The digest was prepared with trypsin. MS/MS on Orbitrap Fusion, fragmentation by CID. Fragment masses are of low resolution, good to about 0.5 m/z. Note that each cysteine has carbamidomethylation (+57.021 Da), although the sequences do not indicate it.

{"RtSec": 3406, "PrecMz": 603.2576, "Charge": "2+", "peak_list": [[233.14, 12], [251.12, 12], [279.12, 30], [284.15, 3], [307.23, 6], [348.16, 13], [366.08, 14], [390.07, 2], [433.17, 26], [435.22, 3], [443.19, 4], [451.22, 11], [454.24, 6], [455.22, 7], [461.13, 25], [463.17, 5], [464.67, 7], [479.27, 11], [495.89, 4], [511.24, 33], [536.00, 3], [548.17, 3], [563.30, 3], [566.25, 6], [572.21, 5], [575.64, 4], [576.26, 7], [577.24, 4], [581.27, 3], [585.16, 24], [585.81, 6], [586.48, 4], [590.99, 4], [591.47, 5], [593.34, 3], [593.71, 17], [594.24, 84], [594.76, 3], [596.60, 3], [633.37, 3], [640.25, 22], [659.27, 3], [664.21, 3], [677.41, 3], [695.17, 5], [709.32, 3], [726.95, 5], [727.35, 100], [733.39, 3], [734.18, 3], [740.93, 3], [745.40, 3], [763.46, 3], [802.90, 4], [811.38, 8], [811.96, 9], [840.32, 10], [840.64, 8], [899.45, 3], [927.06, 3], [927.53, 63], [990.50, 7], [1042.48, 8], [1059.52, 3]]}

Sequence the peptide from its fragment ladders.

Given a precursor m/z of 603.2576 and a charge of 2+, the neutral mass equals 1204.501 Da.

y series, C-terminal end first, starting from the mass of water plus a proton (19.018):
y2 307.23: +288.21 = a gap (could be C(+57.02) + K/Q, in either order)
y3 454.24: +147.01 = F
y4 511.24: +57.00 = G
y5 640.25: +129.01 = E
y6 727.35: +87.10 = S
y7 840.32: +112.97 = L/I
y8 927.53: +87.21 = S
y9 1042.48: +114.95 = D
From the last y ion to the intact peptide (MH+): 163.03 = Y

b ladder, read from the N-terminal end, beginning with a proton (1.007):
b2 279.12: +278.11 = a gap (could be D + Y, or F + M, or M + M(+15.99), in either order)
b3 366.08: +86.96 = S
b4 479.27: +113.19 = L/I
b5 566.25: +86.98 = S
b(n) 899.45: +333.20 = a gap (could be F + W, or M(+15.99) + W, in either order)
b(n) 1059.52: +160.07 = C(+57.02)
Beyond the last b ion, up to the whole peptide (MH+, less water): 127.98 = K/Q

Sequence matched: YDSISEGFCK (theoretical mass 1204.507 Da). The steps do not tell L from I or K from Q, so the letters chosen there are not shown by the ladders.

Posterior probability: 99%
Peaks accounted for: y2 +CK (307.23); y3 +F (454.24); y4 +G (511.24); y5 +E (640.25); y6 +S (727.35); y7 +I (840.32); y8 +S (927.53); y9 +D (1042.48); b2 +YD (279.12); b3 +S (366.08); b4 +I (479.27); b5 +S (566.25); b8 +EGF (899.45); b9 +C (1059.52); y6-H2O (709.32); b3-H2O (348.16); b4-H2O (461.13); b5-H2O (548.17); a2 (251.12); a4 (451.22); prec-H2O^2 (594.24)